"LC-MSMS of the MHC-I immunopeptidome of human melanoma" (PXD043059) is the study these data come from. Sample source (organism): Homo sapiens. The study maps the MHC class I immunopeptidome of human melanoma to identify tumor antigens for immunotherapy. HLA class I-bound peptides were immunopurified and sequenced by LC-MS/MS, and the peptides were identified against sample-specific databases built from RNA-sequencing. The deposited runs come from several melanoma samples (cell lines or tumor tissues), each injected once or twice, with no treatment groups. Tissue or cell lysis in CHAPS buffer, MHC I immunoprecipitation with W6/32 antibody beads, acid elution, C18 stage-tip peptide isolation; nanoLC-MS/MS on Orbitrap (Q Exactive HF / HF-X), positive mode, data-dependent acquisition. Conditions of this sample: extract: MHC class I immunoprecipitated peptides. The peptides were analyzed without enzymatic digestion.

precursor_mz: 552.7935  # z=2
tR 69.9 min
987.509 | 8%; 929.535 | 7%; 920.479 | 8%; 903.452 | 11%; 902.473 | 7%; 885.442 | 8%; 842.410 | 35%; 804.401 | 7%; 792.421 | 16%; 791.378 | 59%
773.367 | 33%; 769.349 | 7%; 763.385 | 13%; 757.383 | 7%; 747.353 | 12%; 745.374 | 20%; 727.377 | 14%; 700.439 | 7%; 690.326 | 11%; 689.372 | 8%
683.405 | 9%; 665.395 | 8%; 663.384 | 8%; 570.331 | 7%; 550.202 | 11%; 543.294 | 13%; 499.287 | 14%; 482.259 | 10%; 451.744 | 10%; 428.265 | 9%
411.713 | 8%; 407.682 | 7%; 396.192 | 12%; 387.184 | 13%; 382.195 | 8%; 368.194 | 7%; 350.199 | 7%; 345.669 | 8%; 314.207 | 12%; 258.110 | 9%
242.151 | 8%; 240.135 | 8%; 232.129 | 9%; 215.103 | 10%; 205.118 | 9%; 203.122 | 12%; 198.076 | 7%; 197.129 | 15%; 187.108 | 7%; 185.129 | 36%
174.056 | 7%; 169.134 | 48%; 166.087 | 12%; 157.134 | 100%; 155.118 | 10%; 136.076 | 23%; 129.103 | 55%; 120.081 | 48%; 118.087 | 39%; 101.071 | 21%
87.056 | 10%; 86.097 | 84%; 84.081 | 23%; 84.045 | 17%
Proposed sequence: KIWDM[+15.9949]TPVV (0.80) / KLWDM[+15.9949]TPVV (0.15)
The sequence fits with Ile and with Leu.
Explained peaks for the first candidate: 86.10 is imm(L/I), 791.38 is b6, 118.09 is y1, 773.37 is b6-H2O, 84.08 is imm(K-NH3), 727.38 is b6-CH4SO, 763.39 is a6, 543.29 is b4, 387.18 is b6-H2O²⁺, 396.19 is b6²⁺, 314.21 is y3, 690.33 is b5, 550.20 is internal-WDM[+15.9949]T, 428.27 is b3, 987.51 is b8, 345.67 is b5²⁺